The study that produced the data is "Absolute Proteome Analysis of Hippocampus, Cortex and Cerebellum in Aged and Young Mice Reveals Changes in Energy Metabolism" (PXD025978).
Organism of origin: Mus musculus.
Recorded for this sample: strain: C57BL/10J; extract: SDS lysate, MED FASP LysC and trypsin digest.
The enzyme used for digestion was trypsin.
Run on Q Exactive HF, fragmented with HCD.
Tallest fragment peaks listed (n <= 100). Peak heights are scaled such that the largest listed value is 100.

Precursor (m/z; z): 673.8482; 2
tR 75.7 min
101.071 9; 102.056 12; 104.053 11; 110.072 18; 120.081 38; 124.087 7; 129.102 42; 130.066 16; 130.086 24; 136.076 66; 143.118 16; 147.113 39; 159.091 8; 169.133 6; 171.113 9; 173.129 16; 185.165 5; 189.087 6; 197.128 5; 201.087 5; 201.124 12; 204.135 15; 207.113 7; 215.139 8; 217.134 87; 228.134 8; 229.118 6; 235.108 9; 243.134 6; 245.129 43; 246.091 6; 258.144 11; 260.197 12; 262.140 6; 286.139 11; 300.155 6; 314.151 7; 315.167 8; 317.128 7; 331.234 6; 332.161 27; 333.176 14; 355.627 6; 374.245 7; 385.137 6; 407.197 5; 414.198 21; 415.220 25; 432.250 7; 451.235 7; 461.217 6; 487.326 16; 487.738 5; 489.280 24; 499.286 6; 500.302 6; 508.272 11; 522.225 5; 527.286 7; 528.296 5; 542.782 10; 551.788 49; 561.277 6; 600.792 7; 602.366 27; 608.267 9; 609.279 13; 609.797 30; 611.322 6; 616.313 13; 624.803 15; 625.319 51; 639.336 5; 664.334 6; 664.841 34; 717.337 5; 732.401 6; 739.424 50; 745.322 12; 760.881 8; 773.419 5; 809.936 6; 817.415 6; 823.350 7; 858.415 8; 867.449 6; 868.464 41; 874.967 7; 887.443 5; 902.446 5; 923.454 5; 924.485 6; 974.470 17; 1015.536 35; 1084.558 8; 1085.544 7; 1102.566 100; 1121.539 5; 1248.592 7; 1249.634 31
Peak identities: immonium E (102.056), immonium H (110.072), immonium F (120.081), y1-H2O (129.102), y1-NH3 (130.086), y1 (147.113), y2 (204.135), internal FS-CO (207.113), a2 (217.134), internal FS (235.108), b2 (245.129), b3-H2O (314.151), y3-H2O (315.167), b3 (332.161), y3 (333.176), b4-H2O (461.217), y4 (489.280), y8++ (508.272), y9-H2O++ (542.782), y9++ (551.788), b10++ (600.792), y5 (602.366), b5 (608.267), y10-H2O++ (616.313), y10++ (625.319), precursor-H2O++ (664.841), a6 (717.337), y6 (739.424), b6 (745.322), b7 (858.415), y7 (868.464), y8 (1015.536), y9-H2O (1084.558), y9-NH3 (1085.544), y9 (1102.566), y10 (1249.634)
Ranked matches:
- PFSFEHIREGK (99%)
PTMs: none
Calculated mass: 1345.6779 Da
Precursor error: +2.9 ppm
Matched intensity: 60%
Bond coverage: 10 of 10
Protein: V-type proton ATPase 116 kDa subunit a 1 (Atp6v0a1, Q9Z1G4)
Organism: Mus musculus
Residues the ladder does not order: none